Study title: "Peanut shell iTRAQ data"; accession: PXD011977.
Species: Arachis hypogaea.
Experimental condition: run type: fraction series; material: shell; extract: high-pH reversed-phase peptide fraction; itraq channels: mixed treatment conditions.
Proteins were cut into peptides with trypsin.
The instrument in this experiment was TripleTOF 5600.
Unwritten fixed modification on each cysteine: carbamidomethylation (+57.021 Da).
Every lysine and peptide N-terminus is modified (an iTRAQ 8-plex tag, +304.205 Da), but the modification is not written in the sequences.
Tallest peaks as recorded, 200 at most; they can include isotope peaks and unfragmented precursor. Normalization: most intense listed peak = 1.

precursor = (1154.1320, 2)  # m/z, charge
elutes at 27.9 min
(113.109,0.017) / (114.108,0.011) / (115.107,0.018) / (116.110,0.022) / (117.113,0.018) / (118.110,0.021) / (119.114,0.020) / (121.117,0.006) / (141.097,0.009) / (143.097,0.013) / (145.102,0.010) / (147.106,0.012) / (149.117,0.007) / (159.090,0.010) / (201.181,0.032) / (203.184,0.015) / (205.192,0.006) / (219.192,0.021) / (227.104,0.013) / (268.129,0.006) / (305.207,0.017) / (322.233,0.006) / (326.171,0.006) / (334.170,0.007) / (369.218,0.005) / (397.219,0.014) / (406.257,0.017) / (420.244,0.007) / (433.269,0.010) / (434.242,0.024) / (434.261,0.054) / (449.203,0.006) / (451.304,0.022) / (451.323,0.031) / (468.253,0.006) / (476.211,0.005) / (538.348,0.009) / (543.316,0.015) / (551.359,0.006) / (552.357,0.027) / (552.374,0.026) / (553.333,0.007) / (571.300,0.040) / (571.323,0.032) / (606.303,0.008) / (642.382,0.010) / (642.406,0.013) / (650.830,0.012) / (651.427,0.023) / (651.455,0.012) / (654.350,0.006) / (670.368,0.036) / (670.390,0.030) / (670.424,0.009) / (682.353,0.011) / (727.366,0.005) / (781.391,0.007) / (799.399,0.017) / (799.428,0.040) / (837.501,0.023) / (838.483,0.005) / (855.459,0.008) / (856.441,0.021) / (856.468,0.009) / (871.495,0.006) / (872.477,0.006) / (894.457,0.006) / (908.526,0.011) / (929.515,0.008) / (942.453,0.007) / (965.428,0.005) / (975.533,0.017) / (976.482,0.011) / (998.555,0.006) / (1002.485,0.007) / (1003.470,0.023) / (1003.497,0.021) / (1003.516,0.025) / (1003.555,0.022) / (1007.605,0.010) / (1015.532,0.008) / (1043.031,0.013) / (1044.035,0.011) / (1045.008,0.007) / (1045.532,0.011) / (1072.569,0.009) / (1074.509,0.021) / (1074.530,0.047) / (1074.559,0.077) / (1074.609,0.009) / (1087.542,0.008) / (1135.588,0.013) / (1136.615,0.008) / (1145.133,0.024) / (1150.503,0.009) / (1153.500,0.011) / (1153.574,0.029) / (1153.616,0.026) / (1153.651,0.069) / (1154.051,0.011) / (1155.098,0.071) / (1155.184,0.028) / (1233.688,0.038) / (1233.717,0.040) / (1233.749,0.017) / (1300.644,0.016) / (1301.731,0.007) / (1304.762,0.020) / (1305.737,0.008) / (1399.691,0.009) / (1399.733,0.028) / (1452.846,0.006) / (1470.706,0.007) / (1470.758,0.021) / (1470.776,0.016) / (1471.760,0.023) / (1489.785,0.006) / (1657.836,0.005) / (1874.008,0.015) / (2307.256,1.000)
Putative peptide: EHVEGFAPEVAWVTK (confidence 0.99)
Theoretical neutral mass: 2306.2520 Da
Explained intensity: 60%
Bond coverage: 13 of 14
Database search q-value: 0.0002
Residues whose order the peaks leave open: P8-E9
Matched peaks: 2307.26: p; 1074.56: b7; 434.26: b1; 1233.72: y8; 799.43: b4; 571.32: b2; 451.32: y1; 670.39: b3; 1399.73: b10; 552.37: y2; 1003.52: b6; 1145.13: p-H2O 2+; 1471.76: b11 M+1; 837.50: y4; 651.43: y3; 116.11: reporter ion; 856.44: b5; 1470.76: b11; 118.11: reporter ion; 1304.76: y9; 119.11: reporter ion; 117.11: reporter ion; 115.11: reporter ion; 113.11: reporter ion; 406.26: a1; 1300.64: b9; 1874.01: y14; 543.32: a2; 650.83: b9 2+; 114.11: reporter ion; 1007.61: y6; 642.38: a3; 159.09: imm W; 121.12: reporter ion; 326.17: int PEV